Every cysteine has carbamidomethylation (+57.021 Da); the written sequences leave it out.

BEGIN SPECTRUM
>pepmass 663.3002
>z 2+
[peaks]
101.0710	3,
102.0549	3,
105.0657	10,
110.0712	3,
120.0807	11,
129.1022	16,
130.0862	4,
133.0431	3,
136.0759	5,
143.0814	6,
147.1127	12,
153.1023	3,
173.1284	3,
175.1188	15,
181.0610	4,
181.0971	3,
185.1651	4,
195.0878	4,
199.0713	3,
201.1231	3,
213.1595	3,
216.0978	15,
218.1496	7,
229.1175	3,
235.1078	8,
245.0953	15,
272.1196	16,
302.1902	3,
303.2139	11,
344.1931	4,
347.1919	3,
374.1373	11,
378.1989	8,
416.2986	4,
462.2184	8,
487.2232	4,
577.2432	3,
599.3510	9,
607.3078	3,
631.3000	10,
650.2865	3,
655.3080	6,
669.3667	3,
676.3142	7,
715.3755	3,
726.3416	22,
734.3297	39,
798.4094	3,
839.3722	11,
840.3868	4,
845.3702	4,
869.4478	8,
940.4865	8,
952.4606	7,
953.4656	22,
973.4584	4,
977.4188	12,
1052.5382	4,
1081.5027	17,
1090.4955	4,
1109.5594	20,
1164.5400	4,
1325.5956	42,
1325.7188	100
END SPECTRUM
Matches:
  PM(+15.99)EIYVDDEAK, 0.95
Modifications: oxidation on M2; Mass error: +0.1 ppm; Matched intensity: 32%; Bonds covered: 9 of 10; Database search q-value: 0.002; Precursor neutral mass: 1324.586 Da
What each peak is:
- 147.1127: y_1
- 218.1496: y_2
- 347.1919: y_3
- 462.2184: y_4
- 577.2432: y_5
- 676.3142: y_6
- 839.3722: y_7
- 952.4606: y_8
- 1081.5027: y_9
- 245.0953: b_2
- 374.1373: b_3
- 487.2232: b_4
- 650.2865: b_5
- 129.1022: y_1-H2O
- 130.0862: y_1-NH3
- 201.1231: y_2-NH3
- 1164.5400: y_10-CH4SO
- 181.0971: b_2-CH4SO
- 631.3000: precursor-CH4SO++
- 1325.5956: precursor
- 102.0549: imm E
- 136.0759: imm Y

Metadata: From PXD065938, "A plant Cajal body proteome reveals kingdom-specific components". Organism: Nicotiana benthamiana. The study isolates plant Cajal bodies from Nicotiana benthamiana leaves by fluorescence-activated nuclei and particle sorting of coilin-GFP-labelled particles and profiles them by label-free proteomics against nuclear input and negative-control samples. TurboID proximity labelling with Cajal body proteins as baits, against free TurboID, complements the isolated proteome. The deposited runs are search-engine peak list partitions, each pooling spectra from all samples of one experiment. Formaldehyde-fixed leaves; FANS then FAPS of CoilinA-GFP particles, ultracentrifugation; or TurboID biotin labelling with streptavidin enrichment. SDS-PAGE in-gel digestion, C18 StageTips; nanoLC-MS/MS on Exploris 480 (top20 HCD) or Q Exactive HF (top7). The proteins had been digested by trypsin. Note that fragments of known charge are reported as if singly charged.